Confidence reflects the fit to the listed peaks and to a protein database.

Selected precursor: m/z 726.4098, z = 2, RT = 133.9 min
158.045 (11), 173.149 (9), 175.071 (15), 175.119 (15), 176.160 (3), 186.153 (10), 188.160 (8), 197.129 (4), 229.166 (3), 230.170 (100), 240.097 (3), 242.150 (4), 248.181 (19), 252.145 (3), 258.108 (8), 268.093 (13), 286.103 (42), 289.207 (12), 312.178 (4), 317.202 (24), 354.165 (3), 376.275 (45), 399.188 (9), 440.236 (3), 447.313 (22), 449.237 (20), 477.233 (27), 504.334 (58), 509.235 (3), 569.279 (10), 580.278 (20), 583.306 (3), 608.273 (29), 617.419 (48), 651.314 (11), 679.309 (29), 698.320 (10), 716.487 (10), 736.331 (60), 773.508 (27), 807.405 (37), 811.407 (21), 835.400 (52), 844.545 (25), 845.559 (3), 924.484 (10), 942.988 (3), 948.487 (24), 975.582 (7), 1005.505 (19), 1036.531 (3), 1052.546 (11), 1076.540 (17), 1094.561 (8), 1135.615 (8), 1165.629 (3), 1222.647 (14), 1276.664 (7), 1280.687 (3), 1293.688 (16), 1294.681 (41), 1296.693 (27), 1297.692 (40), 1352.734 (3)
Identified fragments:
mz,ion
230.170,whole tag
242.150,int. LGA
289.207,a1
317.202,b1
376.275,y1
447.313,y2
449.237,a2
477.233,b2
504.334,y3
580.278,a3
608.273,b3
617.419,y4
651.314,a4
679.309,b4
716.487,y5
736.331,b5
773.508,y6
807.405,a6
835.400,b6
844.545,y7
948.487,b7
975.582,y8
1005.505,b8
1076.540,b9
1135.615,y9
First choice: (tmt)-SC(cam)MAGVLGAK(tmt)
Posterior probability: 99%
Runners-up: none
PTMs: a TMT 6/10/11-plex tag on the N-terminus, carbamidomethylation on C2 and a TMT 6/10/11-plex tag on K10; Elemental formula: C56[13C]8H112N14[15N]2O17S2; Calculated monoisotopic mass: 1450.8042 Da; Precursor error: +0.6 ppm; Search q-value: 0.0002; Organism: Homo sapiens; Precursor neutral mass: 1450.805 Da; Order taken from the database: none

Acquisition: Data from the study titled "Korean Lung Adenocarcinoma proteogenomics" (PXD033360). The biological material was derived from Homo sapiens. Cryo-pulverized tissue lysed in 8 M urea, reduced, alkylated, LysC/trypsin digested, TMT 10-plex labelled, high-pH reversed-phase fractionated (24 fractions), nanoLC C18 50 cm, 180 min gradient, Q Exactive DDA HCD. The digestion used trypsin. The measurements used Q Exactive as the mass spectrometer and HCD for fragmentation.